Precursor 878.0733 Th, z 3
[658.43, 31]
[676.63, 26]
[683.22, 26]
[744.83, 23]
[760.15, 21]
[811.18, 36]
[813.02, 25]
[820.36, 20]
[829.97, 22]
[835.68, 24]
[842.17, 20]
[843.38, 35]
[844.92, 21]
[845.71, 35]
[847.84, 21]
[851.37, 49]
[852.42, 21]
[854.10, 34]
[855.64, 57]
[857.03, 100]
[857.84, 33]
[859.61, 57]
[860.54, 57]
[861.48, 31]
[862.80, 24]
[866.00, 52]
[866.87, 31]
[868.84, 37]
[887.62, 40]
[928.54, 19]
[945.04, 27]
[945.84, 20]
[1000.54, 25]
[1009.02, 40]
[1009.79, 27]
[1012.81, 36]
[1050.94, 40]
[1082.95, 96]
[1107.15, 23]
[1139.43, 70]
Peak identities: y(16)(2+) 887.62, y(17)(2+) 945.04, y(18)(2+) 1009.02, y(19)(2+) 1082.95, b(16)(2+) 844.92, b(21)(2+) or y(20)(2+) 1139.43
Best hit: LGNALM(ox)QDPSMAAMLQNM(diox)TNPAHK
Posterior probability: 15%
Other possibilities: LGNALM(ox)QDPSMAAM(diox)LQNMTNPAHK (confidence 15%); LGNALM(ox)QDPSM(diox)AAMLQNMTNPAHK (confidence 5%)
The peaks do not settle the modification site.

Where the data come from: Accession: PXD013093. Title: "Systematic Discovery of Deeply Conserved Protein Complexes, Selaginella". Derived from Selaginella moellendorffii. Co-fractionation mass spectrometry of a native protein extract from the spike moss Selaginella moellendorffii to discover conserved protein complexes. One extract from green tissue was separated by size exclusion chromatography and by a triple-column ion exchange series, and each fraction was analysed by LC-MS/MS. Recorded for this sample: run type: fraction series; material: green tissue; extract: native protein extract, size exclusion chromatography; fraction: SEC fraction 20. Enzymatic digestion was performed using trypsin. Run on Orbitrap Fusion Lumos. The fragment scans are low resolution (about ±0.5 m/z).